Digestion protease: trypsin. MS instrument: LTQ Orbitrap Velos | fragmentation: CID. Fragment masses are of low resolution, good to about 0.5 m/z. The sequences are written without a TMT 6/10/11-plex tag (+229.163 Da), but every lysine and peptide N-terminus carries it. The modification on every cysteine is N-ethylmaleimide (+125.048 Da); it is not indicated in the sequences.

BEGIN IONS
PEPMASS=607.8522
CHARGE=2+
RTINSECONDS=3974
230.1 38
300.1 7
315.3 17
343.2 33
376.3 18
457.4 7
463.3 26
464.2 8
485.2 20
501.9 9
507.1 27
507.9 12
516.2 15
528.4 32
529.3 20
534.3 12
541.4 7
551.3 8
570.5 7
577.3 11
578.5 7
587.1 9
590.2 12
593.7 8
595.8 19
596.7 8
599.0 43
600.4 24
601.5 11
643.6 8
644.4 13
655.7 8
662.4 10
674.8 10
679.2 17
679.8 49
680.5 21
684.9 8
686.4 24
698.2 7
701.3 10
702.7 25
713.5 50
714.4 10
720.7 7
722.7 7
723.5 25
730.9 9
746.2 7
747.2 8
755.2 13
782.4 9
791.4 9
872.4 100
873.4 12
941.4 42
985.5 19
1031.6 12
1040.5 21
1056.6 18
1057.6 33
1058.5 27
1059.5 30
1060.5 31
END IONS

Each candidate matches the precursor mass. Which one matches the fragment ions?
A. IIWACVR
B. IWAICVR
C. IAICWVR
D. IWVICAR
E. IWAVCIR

IWAICVR (B). The b and y ions that match come to 6 for A, 9 for B, 5 for C, 6 for D and 7 for E.

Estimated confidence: near certain, 98%
Peak assignments:
315.3: a1
343.2: b1
485.2: y3-NH3
529.3: b2
599.0: parent-H2O++
600.4: b3
601.5: b3 M+1
686.4: y5
713.5: b4
714.4: b4 M+1
872.4: y6
873.4: y6 M+1
941.4: b5
1040.5: b6